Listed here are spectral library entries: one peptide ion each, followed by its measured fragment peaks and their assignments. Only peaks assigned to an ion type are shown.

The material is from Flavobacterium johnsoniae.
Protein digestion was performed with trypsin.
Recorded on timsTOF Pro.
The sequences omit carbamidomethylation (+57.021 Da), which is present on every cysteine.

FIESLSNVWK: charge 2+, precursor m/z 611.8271
mz[261.158] = 9 [b2]
mz[333.192] = 6 [y2]
mz[390.200] = 7 [b3]
mz[477.228] = 4 [b4]
mz[546.299] = 4 [y4]
mz[633.335] = 22 [y5]
mz[746.417] = 18 [y6]
mz[833.451] = 45 [y7]
mz[944.484] = 12 [y8-H2O]
mz[962.494] = 100 [y8]
mz[1057.559] = 6 [y9-H2O]
mz[1075.581] = 16 [y9]
mz[1222.648] = 6 [precursor]
Probability: 0.99

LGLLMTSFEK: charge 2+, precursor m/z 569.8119
mz[358.213] = 12 [internal LLM]
mz[611.300] = 38 [y5]
mz[742.351] = 57 [y6]
mz[855.434] = 100 [y7]
mz[968.504] = 52 [y8]
mz[1025.528] = 47 [y9]
Probability: 0.99

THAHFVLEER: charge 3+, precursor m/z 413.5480
mz[304.162] = 23 [y2]
mz[419.215] = 13 [a4]
mz[433.210] = 21 [y3]
mz[447.206] = 36 [b4]
mz[529.257] = 11 [y4-NH3]
mz[546.287] = 100 [y4]
mz[645.355] = 10 [y5]
mz[675.331] = 11 [b6-H2O]
Probability: 0.99